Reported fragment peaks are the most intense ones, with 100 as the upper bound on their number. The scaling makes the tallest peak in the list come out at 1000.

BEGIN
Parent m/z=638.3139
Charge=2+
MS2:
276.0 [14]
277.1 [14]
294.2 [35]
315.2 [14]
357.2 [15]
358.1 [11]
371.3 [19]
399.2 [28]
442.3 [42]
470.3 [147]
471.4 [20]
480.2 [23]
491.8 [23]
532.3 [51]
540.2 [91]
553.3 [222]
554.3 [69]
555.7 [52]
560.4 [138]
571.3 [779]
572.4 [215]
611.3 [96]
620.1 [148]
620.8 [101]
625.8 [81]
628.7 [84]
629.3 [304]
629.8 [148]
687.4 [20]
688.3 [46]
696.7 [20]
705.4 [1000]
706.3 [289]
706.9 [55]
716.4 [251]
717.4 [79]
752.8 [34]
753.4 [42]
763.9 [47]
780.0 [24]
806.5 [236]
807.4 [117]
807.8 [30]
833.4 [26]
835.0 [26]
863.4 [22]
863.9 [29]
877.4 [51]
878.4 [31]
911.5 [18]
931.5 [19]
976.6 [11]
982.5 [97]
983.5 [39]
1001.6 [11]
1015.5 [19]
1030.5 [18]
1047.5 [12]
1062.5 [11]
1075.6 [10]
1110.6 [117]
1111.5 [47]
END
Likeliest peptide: IEGVATPQDAQF
Confidence: 0.99
Mods: none
Calculated monoisotopic mass: 1274.6143 Da
Mass error: -0.8 ppm
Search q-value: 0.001
Residues the ladder does not order: I1-V4, P7-Q8, D9-A10
Fragment annotation: 294.2 (y2); 399.2 (b4); 442.3 (a5); 470.3 (b5); 471.4 (b5+i); 480.2 (y4); 553.3 (b6-H2O); 571.3 (b6); 572.4 (b6+i); 629.3 (p-H2O(2+)); 688.3 (y6-NH3); 705.4 (y6); 706.3 (y6+i); 806.5 (y7); 807.4 (y7+i); 877.4 (y8); 878.4 (y8+i); 982.5 (b10); 983.5 (b10+i); 1110.6 (b11); 1111.5 (b11+i)

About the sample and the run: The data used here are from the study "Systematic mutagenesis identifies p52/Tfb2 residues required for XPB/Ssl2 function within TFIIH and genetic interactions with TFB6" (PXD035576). Sample organism: Saccharomyces cerevisiae. Conditions of this sample: material: Rad3-protein A immunoprecipitate (TFIIH) from whole-cell extract; medium: CSM minus leucine; extract: IgG pull-down, TEV elution, trypsin digest. The protease used was trypsin. Instrument used: Orbitrap Eclipse. Low-resolution MS/MS; allow 0.5 m/z on fragment masses.